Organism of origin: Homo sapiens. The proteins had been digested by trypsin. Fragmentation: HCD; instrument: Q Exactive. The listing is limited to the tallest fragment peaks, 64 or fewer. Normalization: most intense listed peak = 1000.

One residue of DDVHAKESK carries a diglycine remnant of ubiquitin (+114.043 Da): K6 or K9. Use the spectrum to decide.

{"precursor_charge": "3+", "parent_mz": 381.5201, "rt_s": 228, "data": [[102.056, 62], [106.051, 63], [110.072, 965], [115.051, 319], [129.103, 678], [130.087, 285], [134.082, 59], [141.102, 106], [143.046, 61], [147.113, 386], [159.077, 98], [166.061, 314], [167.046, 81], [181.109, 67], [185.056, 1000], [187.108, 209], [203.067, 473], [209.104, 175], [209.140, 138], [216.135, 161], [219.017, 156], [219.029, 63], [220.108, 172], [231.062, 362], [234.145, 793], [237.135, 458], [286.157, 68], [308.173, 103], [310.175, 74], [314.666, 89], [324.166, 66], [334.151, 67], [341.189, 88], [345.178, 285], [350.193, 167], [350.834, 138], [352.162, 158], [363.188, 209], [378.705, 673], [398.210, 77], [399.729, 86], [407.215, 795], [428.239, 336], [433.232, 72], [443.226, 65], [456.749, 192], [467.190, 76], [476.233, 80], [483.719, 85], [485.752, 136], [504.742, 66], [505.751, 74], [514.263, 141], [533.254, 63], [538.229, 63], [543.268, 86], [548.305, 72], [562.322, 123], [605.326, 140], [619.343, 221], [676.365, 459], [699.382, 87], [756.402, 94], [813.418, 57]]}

The ions y1+ at 147.113, y2+ at 234.145 and y3+ at 363.188 fit K6 and not K9. Site: K6. Peptide: DDVHAK(gg)ESK.

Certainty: 99%
Annotated peaks: E immonium = 102.056, H immonium = 110.072, y1-H2O+ = 129.103, y1-NH3+ = 130.087, y1+ = 147.113, int HA-CO = 181.109, a2+ = 203.067, int HA = 209.104, int VH-CO = 209.140, y2-H2O+ = 216.135, b2+ = 231.062, y2+ = 234.145, int VH = 237.135, int VHA = 308.173, y3-H2O+ = 345.178, int DVH = 352.162, y3+ = 363.188, y6-H2O++ = 398.210, y6++ = 407.215, int AK(gg)E = 443.226, y7++ = 456.749, b4+ = 467.190, y8-NH3++ = 505.751, y8++ = 514.263, b5+ = 538.229, y4+ = 605.326, y5+ = 676.365, y6+ = 813.418